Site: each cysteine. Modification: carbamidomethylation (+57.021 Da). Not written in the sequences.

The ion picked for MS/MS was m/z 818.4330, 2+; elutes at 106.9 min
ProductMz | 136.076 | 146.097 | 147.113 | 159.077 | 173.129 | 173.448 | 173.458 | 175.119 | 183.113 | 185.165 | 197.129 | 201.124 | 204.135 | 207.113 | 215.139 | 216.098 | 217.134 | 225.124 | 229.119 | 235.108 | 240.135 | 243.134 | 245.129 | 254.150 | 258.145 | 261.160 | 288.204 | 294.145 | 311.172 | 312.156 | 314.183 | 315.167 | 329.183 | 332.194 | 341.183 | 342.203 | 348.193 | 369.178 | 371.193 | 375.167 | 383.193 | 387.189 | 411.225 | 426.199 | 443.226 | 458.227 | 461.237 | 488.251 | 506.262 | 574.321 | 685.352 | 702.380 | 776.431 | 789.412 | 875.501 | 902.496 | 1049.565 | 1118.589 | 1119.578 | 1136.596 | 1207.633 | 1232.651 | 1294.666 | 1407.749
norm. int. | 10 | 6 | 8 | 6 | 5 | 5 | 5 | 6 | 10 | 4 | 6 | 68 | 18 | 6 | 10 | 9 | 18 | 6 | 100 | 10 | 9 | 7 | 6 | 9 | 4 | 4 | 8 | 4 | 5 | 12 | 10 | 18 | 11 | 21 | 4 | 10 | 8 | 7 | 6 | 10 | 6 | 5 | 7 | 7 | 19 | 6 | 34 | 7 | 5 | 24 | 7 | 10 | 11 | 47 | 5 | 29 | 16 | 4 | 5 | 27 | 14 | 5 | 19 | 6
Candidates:
* VELSASFLSQIEQGK	secure, 99%
PTMs: none
Chemical formula: C72H118N18O25
Theoretical neutral mass: 1634.8516 Da
Precursor mass error: -0.1 ppm
Share of listed intensity explained: 76%
Bond coverage: 13 of 14
Source protein: Cupin domain protein (HMPREF0397_1785, D5RF00)
Position in protein: 25-39
Explained peaks: 147.113 y1; 159.077 int SA; 201.124 a2; 204.135 y2; 207.113 int SF-CO; 215.139 int EL-CO; 216.098 int SQ; 225.124 int EL-H2O; 229.119 b2; 235.108 int SF; 243.134 int EL; 261.160 int FL; 311.172 int LSQ-H2O; 314.183 y3-H2O; 315.167 y3-NH3; 329.183 int LSQ; 332.194 y3; 342.203 b3; 348.193 int SFL; 371.193 int QIE; 411.225 b4-H2O; 443.226 y4-H2O; 458.227 int SQIE; 461.237 y4; 574.321 y5; 685.352 y6-NH3; 702.380 y6; 789.412 y7; 902.496 y8; 1049.565 y9; 1118.589 y10-H2O; 1119.578 y10-NH3; 1136.596 y10; 1207.633 y11; 1294.666 y12; 1407.749 y13

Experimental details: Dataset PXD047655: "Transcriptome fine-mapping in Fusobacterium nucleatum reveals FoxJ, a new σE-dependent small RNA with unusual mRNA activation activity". organism=Fusobacterium nucleatum subsp. nucleatum ATCC 23726. Conditions of this sample: strain: ATCC 23726; material: cells; genome: NZ_CP028109.1. For digestion, trypsin was used. Note that the data were acquired on Orbitrap Fusion with HCD fragmentation.